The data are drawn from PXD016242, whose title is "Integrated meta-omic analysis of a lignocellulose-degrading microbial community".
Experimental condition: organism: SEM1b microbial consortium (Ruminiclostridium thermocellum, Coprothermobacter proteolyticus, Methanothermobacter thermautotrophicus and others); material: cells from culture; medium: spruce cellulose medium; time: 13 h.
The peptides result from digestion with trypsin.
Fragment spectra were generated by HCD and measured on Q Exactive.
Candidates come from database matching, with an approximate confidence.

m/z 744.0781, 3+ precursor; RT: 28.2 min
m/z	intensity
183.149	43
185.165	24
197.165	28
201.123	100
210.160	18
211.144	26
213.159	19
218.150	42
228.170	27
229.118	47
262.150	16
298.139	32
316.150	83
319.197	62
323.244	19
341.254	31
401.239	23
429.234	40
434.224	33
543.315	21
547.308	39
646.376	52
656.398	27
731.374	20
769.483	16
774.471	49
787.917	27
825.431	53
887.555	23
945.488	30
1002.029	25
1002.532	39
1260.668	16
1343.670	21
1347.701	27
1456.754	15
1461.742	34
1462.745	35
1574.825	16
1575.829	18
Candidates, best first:
- KVISDILNSDEEIKVIDTAK (99%)
Elemental formula: C97H168N24O35; Monoisotopic mass: 2229.2104 Da; Bonds covered: 14 of 19; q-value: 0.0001; Taxon: Acetivibrio thermocellus; Neutral mass: 2229.212 Da
Ion assignments: 185.165: VI-28 internal; 201.123: y2-17; 210.160: b2-18; 211.144: b2-17; 213.159: VI internal; 218.150: y2; 228.170: b2; 229.118: DI internal; 298.139: ISD-18 internal; 316.150: ISD internal; 319.197: y3; 323.244: b3-18; 341.254: b3; 429.234: ISDI internal; 434.224: y4; 543.315: b5; 547.308: y5; 646.376: y6; 656.398: b6; 731.374: y13^2+; 769.483: b7; 774.471: y7; 787.917: y14^2+; 887.555: y8; 945.488: y17^2+; 1002.029: y18^2+; 1002.532: y18^2+ M+1; 1260.668: y11; 1343.670: b12; 1347.701: y12; 1456.754: b13; 1461.742: y13; 1462.745: y13 M+1; 1574.825: y14; 1575.829: y14 M+1